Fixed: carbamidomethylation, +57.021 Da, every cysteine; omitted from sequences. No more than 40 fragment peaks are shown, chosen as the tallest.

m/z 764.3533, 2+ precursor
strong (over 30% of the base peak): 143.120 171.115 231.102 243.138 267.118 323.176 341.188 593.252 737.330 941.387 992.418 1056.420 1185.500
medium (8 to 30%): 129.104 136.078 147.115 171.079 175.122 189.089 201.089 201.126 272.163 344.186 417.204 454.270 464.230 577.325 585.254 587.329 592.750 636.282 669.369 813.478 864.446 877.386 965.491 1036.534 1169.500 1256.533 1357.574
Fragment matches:
175.12 y1 +R
464.23 y3 +W[Dioxidation]A
636.28 y5 +GD
737.33 y6 +T
941.39 y8 +GM[Oxidation]
1056.42 y9 +D
1169.50 y10 +I
585.25 y10++
1256.53 y11 +S
1357.57 y12 +T
171.12 b2 +AV
272.16 b3 +T
877.39 y8-CH4SO
992.42 y9-CH4SO
341.19 b4-H2O
454.27 b5-H2O
143.12 a2
171.08 internal-TS-H2O
189.09 internal-TS
201.13 internal-VT
417.20 internal-TSID
Peptide matches:
* AVTSIDGM[Oxidation]TGDW[Dioxidation]AR (confidence 90%)
Mods: oxidation on M8 and dioxidation on W12
Theoretical neutral mass: 1526.6671 Da
Mass error: +16.3 ppm
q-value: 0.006
Observed mass: 1526.692 Da
Order not fixed by the main ion series: A1-V2, G7-M8, G10-D11, W12-A13

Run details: Experimental condition: material: bacterial cells; medium: meat simulation medium; time: exponential growth phase. Proteins were digested with trypsin. The instrument was Q Exactive HF-X, and the fragmentation method was HCD.